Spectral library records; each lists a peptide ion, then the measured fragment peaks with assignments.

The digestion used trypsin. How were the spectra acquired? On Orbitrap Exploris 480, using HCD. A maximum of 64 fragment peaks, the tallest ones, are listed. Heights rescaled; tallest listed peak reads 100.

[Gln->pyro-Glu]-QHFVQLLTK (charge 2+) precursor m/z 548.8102
```
110.071;20 <imm H>
120.081;24 <imm F>
127.087;6
129.102;65 <y1-H2O+>
130.086;15 <y1-NH3+>
136.076;9
147.113;30 <y1+>
175.119;10
183.149;22
185.165;16
186.124;6
187.144;5
199.107;5
211.144;9
213.160;5
221.103;45 <a2+>
228.134;5 <int VQ>
230.150;7 <y2-H2O+>
242.150;5 <int QL>
245.128;5
248.160;32 <y2+>
249.098;100 <b2+>
268.166;5
283.140;10
301.151;6
341.219;5 <int VQL>
359.102;6
361.245;12 <y3+>
368.171;5 <a3+>
375.203;8 <int FVQ>
396.167;43 <b3+>
396.224;5
414.235;9
442.245;24
467.240;11 <b8-NH3++>
474.329;12 <y4+>
485.283;13
488.288;6 <int FVQL>
490.754;5
495.234;18 <b4+>
511.251;9
539.796;7
540.241;5
540.307;5
581.253;14
585.365;9 <y5-NH3+>
588.347;12
602.388;24 <y5+>
623.293;37 <b5+>
624.319;15
629.293;9
630.850;5
673.345;33
682.301;37
701.460;32 <y6+>
703.372;16
736.378;28 <b6+>
786.430;13
795.385;28
816.459;8
848.524;45 <y7+>
883.485;16
893.481;7
917.504;13
```
Estimated confidence: high, 99%

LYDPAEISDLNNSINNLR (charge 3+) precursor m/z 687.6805
```
120.081;15
129.102;9
136.076;14 <imm Y>
141.102;6
147.113;9
157.133;12
169.097;9
169.133;17
175.119;8 <y1+>
183.149;9
185.092;5
185.129;7
186.123;9
197.128;14
201.123;6
211.144;5
214.118;6
228.134;5
233.132;66
233.164;9
249.160;19 <a2+>
261.127;58
263.140;6
284.161;9
298.140;10
348.159;52
386.240;40
392.181;8 <b3+>
411.224;6
413.166;8
501.266;10
514.793;12
516.290;23 <y4+>
526.250;6
557.814;21
558.310;22
600.336;11
613.279;7
619.843;6
620.342;6
629.372;17 <y5+>
643.344;9
656.372;7
679.362;6
689.312;14 <b6+>
716.405;16 <y6+>
730.382;6
747.403;26
802.399;8 <b7+>
818.440;30
830.447;14 <y7+>
847.466;7
927.463;7 <y8-NH3+>
931.525;9
944.491;15 <y8+>
946.517;6
999.555;6
1028.578;100
1041.534;7
1042.532;9
1114.623;11
1115.610;68
1162.627;7
1259.636;6 <y11+>
```
Estimated confidence: high, 99%